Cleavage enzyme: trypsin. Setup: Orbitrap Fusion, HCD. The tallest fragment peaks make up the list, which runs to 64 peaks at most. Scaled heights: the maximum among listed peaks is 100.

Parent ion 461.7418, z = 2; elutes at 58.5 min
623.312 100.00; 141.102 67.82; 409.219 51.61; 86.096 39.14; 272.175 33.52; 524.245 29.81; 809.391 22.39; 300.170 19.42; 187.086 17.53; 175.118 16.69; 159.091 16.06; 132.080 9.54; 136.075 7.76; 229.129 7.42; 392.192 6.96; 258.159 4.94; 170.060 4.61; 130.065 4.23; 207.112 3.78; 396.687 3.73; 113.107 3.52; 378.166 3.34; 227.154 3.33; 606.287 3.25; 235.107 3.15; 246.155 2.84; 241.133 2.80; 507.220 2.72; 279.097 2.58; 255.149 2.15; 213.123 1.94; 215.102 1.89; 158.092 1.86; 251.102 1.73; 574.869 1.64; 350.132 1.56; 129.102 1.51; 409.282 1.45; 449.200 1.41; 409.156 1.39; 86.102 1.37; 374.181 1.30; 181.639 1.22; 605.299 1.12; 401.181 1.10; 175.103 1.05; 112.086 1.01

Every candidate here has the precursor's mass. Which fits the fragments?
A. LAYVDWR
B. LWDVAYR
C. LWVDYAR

C
How many b and y ions match? 2 for A, 5 for B and 7 for C.

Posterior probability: 0.99
Peak assignments:
y_1: 175.118
y_2: 246.155
y_3: 409.219
y_4: 524.245
y_5: 623.312
y_6: 809.391
b_2: 300.170
y_1-NH3: 158.092
y_2-NH3: 229.129
y_3-NH3: 392.192
y_4-NH3: 507.220
y_5-H2O: 605.299
y_5-NH3: 606.287
y_6-NH3^2: 396.687
a_2: 272.175
internal-YA-CO: 207.112
internal-VD: 215.102
internal-YA: 235.107
internal-DY-CO: 251.102
internal-DY: 279.097
internal-DYA: 350.132
internal-VDY: 378.166
internal-WVD: 401.181
internal-VDYA: 449.200
imm L/I: 86.096
imm R-NH3: 112.086
imm Y: 136.075
imm W: 159.091